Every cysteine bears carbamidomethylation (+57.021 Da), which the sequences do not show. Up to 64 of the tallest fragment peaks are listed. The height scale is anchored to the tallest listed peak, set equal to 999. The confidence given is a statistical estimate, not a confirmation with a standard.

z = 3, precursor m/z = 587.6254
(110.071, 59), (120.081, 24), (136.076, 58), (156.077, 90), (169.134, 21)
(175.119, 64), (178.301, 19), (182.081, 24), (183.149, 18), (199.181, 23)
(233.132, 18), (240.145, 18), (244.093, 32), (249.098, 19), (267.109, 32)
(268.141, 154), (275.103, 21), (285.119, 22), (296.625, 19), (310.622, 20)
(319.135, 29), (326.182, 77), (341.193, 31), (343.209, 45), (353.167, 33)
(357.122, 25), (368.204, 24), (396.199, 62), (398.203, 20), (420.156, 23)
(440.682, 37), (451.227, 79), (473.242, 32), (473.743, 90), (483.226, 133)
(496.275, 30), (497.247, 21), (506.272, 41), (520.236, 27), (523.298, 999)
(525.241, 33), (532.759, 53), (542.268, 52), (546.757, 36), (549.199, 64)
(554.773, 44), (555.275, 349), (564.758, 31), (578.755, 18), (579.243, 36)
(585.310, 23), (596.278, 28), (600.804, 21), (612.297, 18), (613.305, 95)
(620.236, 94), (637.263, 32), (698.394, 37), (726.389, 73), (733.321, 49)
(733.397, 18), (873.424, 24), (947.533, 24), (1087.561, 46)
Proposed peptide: QRQEALM[Oxidation]LYDVLEH
Conf.: 99%
Mods: oxidation on M7 | Elemental formula: C76H121N21O25S | Matched intensity: 23% | Cleavages seen: 8 of 13 | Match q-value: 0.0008 | Precursor neutral mass: 1759.854 Da | Order taken from the database: Q1-E4, L8-Y9, D10-V11
Interpreted peaks:
110.07 immonium H
136.08 immonium Y
156.08 y1
267.11 y2-H2O
268.14 b2-NH3
285.12 y2
396.20 b3-NH3
398.20 y3
525.24 b4-NH3
542.27 b4
585.31 a5
596.28 b5-NH3
612.30 y5
613.31 b5
698.39 a6
726.39 b6
873.42 b7

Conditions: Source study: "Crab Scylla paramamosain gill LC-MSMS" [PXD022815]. The sample was taken from Scylla paramamosain. Digestion: trypsin. Setup: Orbitrap Fusion Lumos, HCD.